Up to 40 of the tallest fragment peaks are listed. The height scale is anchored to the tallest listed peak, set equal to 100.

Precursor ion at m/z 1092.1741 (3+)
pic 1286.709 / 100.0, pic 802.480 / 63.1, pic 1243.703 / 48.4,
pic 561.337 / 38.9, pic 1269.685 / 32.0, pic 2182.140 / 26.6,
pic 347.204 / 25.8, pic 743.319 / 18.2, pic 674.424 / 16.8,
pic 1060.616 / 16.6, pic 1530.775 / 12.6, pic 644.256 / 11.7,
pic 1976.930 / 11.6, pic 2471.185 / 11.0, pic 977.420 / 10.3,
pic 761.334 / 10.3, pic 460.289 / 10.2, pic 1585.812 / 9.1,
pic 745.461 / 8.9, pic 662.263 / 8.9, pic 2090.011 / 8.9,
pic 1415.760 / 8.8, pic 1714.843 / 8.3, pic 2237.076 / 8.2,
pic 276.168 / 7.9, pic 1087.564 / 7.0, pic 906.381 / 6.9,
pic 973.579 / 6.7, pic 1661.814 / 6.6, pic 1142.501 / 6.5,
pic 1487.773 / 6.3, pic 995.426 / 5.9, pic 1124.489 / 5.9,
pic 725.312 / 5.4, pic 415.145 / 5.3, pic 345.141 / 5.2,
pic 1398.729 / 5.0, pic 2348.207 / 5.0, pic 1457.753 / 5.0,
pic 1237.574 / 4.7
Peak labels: 1286.71: y12, 802.48: y8, 561.34: y5, 1269.69: y12-NH3, 347.20: y3, 743.32: b7-H2O, 674.42: y6, 1060.62: y10, 1530.78: y14, 644.26: b6-H2O, 977.42: b9-H2O, 761.33: b7, 460.29: y4, 745.46: y7, 662.26: b6, 1415.76: y13, 276.17: y2, 906.38: b8-H2O, 973.58: y9, 1661.81: y15, 1142.50: b10, 995.43: b9, 1124.49: b10-H2O, 415.15: b4-H2O, 345.14: SEQ internal, 1398.73: y13-NH3, 1237.57: b11-H2O
Matches: {"DTSEQTVYAFLGDGEMDEPESK[Carbamyl]GAITIATR": "90%"}
PTMs: carbamylation on K22
Elemental formula: C138H216N36O54S
Precursor error: +0.7 ppm
Backbone bonds with an ion: 17 of 29

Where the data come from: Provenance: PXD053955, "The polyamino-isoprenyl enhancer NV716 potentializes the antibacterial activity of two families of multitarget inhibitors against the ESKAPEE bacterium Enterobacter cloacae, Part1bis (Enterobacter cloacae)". Origin (species): Enterobacter cloacae. Experimental condition: strain: ATCC 23355; material: cell lysate; extract: streptavidin enrichment of click-labelled proteins. Enzyme: trypsin. Instrument of acquisition: Q Exactive Plus. Charge deconvolution was applied to those fragments whose charge was readable.